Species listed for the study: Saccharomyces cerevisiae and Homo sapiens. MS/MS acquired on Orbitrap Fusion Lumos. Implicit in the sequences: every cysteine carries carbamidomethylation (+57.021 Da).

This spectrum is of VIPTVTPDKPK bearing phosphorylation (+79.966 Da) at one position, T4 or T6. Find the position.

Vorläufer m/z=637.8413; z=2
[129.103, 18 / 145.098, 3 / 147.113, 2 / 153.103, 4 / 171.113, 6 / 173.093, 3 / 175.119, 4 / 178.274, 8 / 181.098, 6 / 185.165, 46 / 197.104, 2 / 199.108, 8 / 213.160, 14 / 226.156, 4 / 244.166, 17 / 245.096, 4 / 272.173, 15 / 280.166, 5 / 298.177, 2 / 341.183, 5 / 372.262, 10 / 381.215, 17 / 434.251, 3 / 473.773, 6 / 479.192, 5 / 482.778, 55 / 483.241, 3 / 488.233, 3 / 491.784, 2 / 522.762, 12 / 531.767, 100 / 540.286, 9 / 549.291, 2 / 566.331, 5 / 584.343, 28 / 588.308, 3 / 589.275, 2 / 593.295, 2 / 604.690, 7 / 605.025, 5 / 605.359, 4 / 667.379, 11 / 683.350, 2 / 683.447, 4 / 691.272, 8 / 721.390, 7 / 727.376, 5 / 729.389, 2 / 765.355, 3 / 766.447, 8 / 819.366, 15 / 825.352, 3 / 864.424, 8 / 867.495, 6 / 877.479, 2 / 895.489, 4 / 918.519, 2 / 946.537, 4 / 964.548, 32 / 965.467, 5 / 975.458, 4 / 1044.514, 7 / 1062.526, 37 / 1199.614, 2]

T6, not T4, is consistent with y6+ at 765.355 and y7+ at 864.424. The site is T6: VIPTVT(ph)PDKPK.

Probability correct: 99%
Peak identities: y1-H2O+ at 129.103; y1+ at 147.113; int. PT-CO at 171.113; int. PT-H2O at 181.098; a2+ at 185.165; int. PT at 199.108; b2+ at 213.160; y2-H2O+ at 226.156; y2+ at 244.166; int. PTV-H2O at 280.166; int. PTV at 298.177; int. PDK at 341.183; y3+ at 372.262; y8-H3PO4++ at 434.251; int. PTVT(ph) at 479.192; y9-H3PO4++ at 482.778; y8++ at 483.241; y9-H2O++ at 522.762; y9++ at 531.767; y5-H2O+ at 566.331; y5+ at 584.343; y10++ at 588.308; y6-H3PO4+ at 667.379; int. PTVT(ph)PD at 691.272; y6+ at 765.355; y7-H3PO4+ at 766.447; y7+ at 864.424; y8-H3PO4+ at 867.495; y9-H3PO4+ at 964.548; y8+ at 965.467; y9-H2O+ at 1044.514; y9+ at 1062.526